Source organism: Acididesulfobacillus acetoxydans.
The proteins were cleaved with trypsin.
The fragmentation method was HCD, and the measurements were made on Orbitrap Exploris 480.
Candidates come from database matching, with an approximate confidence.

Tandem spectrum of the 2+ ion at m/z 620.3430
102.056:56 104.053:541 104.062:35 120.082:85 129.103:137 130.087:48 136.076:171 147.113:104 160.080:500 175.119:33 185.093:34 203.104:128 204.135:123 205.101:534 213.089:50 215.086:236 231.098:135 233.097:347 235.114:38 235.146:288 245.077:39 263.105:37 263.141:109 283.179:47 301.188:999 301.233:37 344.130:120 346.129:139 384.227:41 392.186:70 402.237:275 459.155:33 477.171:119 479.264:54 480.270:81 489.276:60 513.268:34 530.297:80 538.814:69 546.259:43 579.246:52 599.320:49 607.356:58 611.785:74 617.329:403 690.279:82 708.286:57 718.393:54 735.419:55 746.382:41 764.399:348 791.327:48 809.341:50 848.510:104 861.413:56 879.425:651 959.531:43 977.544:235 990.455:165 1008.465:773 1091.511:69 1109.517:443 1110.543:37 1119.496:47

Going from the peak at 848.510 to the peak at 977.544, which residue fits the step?
Subtraction gives 129.034, which matches the residue mass of glutamate (E) (129.043).

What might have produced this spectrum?
YVEIQKGQFK
How sure: 0.99
Other candidates: none found

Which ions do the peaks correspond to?
147.113 y1
479.264 y4
607.356 y5
735.419 y6
848.510 y7
977.544 y8
489.276 y8^2+
538.814 y9^2+
263.141 b2
392.186 b3
129.103 y1-H2O
130.087 y1-NH3
718.393 y6-NH3
959.531 y8-H2O
480.270 y8-H2O^2+
530.297 y9-NH3^2+
235.146 a2
102.056 immonium E
120.082 immonium F
136.076 immonium Y
Further peaks fit a co-eluting peptide: MTEDFSQTPGK, 2+, precursor 620.78. Ions: y2 204.135, b2 233.097, y3 301.188, y4 402.237, b4 477.171, y6 617.329, y7 764.399, y8 879.425, y9 1008.465, y10 1109.517